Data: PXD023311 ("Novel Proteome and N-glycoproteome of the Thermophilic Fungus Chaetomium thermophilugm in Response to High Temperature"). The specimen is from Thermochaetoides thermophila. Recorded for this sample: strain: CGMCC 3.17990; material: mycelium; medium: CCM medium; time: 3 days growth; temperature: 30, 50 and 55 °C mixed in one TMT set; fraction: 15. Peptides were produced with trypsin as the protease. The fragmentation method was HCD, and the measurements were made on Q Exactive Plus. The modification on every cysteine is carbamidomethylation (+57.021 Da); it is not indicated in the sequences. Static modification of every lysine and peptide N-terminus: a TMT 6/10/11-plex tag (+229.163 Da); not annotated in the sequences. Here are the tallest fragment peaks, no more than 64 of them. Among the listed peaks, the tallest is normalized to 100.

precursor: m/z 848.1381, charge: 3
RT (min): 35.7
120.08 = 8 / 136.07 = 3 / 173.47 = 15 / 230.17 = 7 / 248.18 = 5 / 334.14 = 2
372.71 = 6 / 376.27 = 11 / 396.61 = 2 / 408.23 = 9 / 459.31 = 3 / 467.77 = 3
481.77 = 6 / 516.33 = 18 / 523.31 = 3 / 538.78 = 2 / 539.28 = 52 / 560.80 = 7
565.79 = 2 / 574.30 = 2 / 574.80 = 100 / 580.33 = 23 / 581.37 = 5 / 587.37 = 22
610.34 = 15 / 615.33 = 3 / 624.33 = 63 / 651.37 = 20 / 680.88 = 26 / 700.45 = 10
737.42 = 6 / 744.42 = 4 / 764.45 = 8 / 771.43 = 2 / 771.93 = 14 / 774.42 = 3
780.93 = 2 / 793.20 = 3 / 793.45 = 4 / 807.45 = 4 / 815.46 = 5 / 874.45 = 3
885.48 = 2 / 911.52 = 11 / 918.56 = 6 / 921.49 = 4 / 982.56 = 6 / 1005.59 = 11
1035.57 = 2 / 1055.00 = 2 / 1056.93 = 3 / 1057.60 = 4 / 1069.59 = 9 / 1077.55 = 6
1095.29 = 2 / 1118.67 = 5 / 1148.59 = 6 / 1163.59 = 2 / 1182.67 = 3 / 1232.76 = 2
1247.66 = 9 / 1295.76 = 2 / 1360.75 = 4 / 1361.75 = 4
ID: LTHYAFDAVLLSAFLAGM(+15.99)K, 99%
Modifications: oxidation on M18
Chemical formula: C114[13C]8H190N24[15N]2O30S
Calculated mass: 2541.4071 Da
Bond coverage: 15 of 18
Source protein: DUF1748-domain-containing protein (CTHT_0017870, G0S2N5)
Protein positions: 17-35
Protein's organism: Chaetomium thermophilum
Neutral mass: 2541.392 Da
Peaks accounted for: imm(F) = 120.08 | imm(Y) = 136.07 | tag ion = 230.17 | int. AFD = 334.14 | b4^2+ = 372.71 | y1 = 376.27 | b5^2+ = 408.23 | y2-CH4SO = 459.31 | b6^2+ = 481.77 | y3-CH4SO = 516.33 | y2 = 523.31 | b7^2+ = 539.28 | b8-H2O^2+ = 565.79 | b8^2+ = 574.80 | y3 = 580.33 | y4-CH4SO = 587.37 | b9-H2O^2+ = 615.33 | b9^2+ = 624.33 | y4 = 651.37 | b10^2+ = 680.88 | y5-CH4SO = 700.45 | b11^2+ = 737.42 | b4 = 744.42 | y5 = 764.45 | b12-H2O^2+ = 771.93 | b12^2+ = 780.93 | b13-H2O^2+ = 807.45 | b5 = 815.46 | y6 = 911.52 | y7-CH4SO = 918.56 | y7 = 982.56 | y8-CH4SO = 1005.59 | y8 = 1069.59 | b7 = 1077.55 | y9-CH4SO = 1118.67 | b8 = 1148.59 | y9 = 1182.67 | b9 = 1247.66 | y10 = 1295.76 | b10 = 1360.75 | b10 isotope = 1361.75